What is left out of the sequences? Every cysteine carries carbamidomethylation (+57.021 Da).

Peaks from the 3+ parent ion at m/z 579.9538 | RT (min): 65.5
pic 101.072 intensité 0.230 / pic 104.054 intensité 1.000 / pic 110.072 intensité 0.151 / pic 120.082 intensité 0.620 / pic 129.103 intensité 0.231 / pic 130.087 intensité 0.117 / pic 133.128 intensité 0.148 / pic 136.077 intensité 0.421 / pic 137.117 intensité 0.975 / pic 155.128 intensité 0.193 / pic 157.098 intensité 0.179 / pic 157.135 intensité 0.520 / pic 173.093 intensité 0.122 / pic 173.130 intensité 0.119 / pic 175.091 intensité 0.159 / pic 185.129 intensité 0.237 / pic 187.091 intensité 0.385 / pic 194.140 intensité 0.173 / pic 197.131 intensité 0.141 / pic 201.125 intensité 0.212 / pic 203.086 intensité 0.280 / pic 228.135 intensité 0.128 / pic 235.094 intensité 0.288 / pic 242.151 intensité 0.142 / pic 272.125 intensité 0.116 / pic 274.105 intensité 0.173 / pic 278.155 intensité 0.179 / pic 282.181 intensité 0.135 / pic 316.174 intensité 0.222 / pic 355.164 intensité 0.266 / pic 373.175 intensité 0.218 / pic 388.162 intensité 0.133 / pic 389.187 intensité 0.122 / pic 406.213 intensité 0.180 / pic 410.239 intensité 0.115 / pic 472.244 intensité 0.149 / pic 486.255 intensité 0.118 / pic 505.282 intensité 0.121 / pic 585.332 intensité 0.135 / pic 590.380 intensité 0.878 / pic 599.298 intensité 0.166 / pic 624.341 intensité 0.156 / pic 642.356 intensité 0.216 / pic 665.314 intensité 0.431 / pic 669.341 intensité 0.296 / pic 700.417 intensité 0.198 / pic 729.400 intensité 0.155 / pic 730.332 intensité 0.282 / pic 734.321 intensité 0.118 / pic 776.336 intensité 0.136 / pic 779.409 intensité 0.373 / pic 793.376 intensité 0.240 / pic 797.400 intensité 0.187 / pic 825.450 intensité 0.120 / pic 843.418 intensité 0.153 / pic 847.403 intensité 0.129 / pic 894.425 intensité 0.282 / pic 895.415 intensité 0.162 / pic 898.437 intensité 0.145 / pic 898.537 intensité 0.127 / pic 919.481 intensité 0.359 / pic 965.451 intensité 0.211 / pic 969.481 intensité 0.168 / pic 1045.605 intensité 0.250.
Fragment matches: [(278.155, "y2"), (406.213, "y3"), (505.282, "y4"), (665.314, "y5"), (793.376, "y6"), (894.425, "y7"), (965.451, "y8"), (157.098, "b2"), (272.125, "b3"), (373.175, "b4"), (472.244, "b5"), (585.332, "b6"), (642.356, "b7"), (130.087, "y1-NH3"), (389.187, "y3-NH3"), (776.336, "y6-NH3"), (355.164, "b4-H2O"), (624.341, "b7-H2O"), (129.103, "a2"), (274.105, "int. GDT"), (101.072, "immonium Q"), (104.054, "immonium M")]
Candidates:
  VGDTVLGMATQCVQMK (0.99)
Formula: C71H124N20O24S3; Monoisotopic mass: 1736.8259 Da; Explained intensity: 33%; Cleavages seen: 13 of 15; Source protein: Protein argonaute-2 (AGO2, Q9UKV8); Taxon: Homo sapiens

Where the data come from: Sample species: Homo sapiens. The sample: extract: whole proteome; method: triplex SILAC (light/medium/heavy), basic reversed-phase fractionation, Q Exactive; silac mix: light DMSO, medium lenalidomide 1 uM, heavy lenalidomide 10 uM; fraction: 17. The digestion used trypsin. Spectra were acquired by HCD fragmentation.